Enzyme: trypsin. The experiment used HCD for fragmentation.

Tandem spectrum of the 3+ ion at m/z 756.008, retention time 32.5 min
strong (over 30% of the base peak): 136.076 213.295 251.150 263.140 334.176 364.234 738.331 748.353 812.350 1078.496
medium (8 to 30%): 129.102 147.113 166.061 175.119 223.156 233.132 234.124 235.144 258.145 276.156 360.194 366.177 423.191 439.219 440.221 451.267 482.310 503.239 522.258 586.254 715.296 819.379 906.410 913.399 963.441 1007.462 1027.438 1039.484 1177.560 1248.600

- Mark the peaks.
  {"y1": 147.11, "y2": 276.16, "y3": 423.19, "y4": 586.25, "y5": 715.30, "y6": 812.35, "y7": 913.40, "y8": 1027.44, "b2": 251.15, "b3": 364.23, "b4": 451.27, "y1-H2O": 129.10, "y2-H2O": 258.15, "y4-CH4SO": 522.26, "y6-CH4SO": 748.35, "y8-CH4SO": 963.44, "a2": 223.16, "Y immonium": 136.08}

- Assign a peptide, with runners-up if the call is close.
  LHISPSNM(+15.99)TNQNTPEYM(+15.99)EK (secure, 99%)

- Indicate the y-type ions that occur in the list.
  y1, y2, y3, y4, y5, y6, y7 and y8.